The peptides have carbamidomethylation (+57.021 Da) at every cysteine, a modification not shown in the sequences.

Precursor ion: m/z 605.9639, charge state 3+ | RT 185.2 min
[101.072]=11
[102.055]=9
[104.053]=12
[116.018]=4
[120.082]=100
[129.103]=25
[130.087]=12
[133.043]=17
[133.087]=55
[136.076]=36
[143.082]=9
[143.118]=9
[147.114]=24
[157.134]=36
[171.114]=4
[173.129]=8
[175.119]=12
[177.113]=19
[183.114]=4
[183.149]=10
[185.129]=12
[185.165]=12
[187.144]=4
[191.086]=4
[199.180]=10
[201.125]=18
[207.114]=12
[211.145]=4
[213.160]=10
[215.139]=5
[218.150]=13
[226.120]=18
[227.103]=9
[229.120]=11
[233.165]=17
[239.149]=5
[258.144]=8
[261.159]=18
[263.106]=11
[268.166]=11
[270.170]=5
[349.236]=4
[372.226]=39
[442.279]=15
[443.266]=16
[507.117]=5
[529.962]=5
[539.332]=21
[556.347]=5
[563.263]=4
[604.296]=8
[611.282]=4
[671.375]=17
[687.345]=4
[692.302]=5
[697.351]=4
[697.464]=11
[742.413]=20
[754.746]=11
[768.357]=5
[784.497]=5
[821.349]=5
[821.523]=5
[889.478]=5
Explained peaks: 147.114 is y1, 372.226 is y3, 443.266 is y4, 556.347 is y5, 671.375 is y6, 742.413 is y7, 889.478 is y8, 261.159 is b2, 604.296 is b5, 129.103 is y1-H2O, 130.087 is y1-NH3, 258.144 is y2-NH3, 233.165 is a2, 101.072 is immonium Q, 102.055 is immonium E, 120.082 is immonium F, 133.043 is immonium C(cam), 136.076 is immonium Y
Interpretation: FLVEDYCFADLAPQK
Confidence: 99%
Mods: only the fixed ones
Calculated mass: 1814.8549 Da
Mass error: +8.2 ppm
Intensity explained: 45%
Backbone bonds with an ion: 9 of 14
Protein match: DNA polymerase delta subunit 2 (POLD2, P49005)

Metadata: Source organism: Homo sapiens. The digest was prepared with trypsin. Fragmentation mode: HCD.